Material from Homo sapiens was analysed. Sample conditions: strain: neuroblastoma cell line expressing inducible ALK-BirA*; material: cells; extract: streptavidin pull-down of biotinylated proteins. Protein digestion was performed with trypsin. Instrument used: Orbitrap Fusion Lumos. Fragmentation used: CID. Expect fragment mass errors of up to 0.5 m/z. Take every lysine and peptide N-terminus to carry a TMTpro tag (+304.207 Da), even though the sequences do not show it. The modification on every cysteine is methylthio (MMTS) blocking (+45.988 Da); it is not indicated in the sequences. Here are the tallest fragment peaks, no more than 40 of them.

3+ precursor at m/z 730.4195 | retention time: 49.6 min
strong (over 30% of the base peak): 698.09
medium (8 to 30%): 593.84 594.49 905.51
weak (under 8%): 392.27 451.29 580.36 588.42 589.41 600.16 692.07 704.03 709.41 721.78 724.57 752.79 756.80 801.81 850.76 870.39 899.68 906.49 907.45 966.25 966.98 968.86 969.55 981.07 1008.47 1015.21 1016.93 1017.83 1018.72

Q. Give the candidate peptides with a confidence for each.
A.
* SPVPKS[Phospho]PVEEK (prob. 0.99)

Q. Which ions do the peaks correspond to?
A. b1 at 392.27; b3 at 588.42; b3 M+1 at 589.41; b6-H3PO4 2+ at 593.84; b8-H3PO4 2+ at 692.07; prec-H3PO4 3+ at 698.09; y7-H3PO4 2+ at 704.03; y3 at 709.41; y10 2+ at 899.68; y5 at 905.51; y5 M+1 at 906.49

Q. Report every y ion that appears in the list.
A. y3, y5 and y10.

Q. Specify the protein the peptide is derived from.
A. Neurofilament medium polypeptide (NEFM, P07197), residues 615 to 625.

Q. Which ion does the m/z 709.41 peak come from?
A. m/z 709.41 is due to y3, that is, the last 3 residues (EEK), charge 1+.